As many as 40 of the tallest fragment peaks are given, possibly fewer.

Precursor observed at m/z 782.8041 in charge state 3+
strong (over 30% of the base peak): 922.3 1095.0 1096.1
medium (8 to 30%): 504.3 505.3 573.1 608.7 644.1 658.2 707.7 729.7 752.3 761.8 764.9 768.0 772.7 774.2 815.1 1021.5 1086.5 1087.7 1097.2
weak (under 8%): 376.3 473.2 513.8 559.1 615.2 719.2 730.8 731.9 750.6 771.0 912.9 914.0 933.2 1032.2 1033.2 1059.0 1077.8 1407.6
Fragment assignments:
ion	m/z
y4	504.3
b4^2+	573.1
b5^2+	608.7
b6^2+	658.2
b7^2+	707.7
b8^2+	764.9
b9^2+	815.1
b11^2+	922.3
b11^3+	615.2
b14^2+	1086.5
b14-H2O^2+	1077.8
y4 isotope	505.3
Top hit: [TMT6plex]-K[TMT6plex]K[TMT6plex]AEAVVNTVDISER
How sure: 0.99
Chemical formula: C94[13C]12H183N24[15N]3O31
Mass error: +0.8 ppm
Bond coverage: 8 of 14
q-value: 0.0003
From protein: pre-rRNA 2'-O-ribose RNA methyltransferase FTSJ3 (FTSJ3, Q8IY81)
Measured neutral mass: 2345.390 Da
Residues whose order the peaks leave open: K1-E4, V10-D11, I12-E14

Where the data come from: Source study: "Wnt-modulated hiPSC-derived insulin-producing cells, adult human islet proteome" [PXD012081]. The sample was taken from Homo sapiens. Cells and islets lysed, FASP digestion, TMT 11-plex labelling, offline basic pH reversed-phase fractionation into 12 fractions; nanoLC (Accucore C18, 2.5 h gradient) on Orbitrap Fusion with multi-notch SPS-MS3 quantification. Experimental condition: run type: fraction series; material: hiPSC-derived pancreatic endocrine cells and adult pancreatic islets (mixed in TMT pool); extract: basic pH reversed-phase peptide fraction. Digestion: trypsin. MS instrument: Orbitrap Fusion | fragmentation: CID. Fragments were measured at unit resolution, so match them within 0.5 m/z.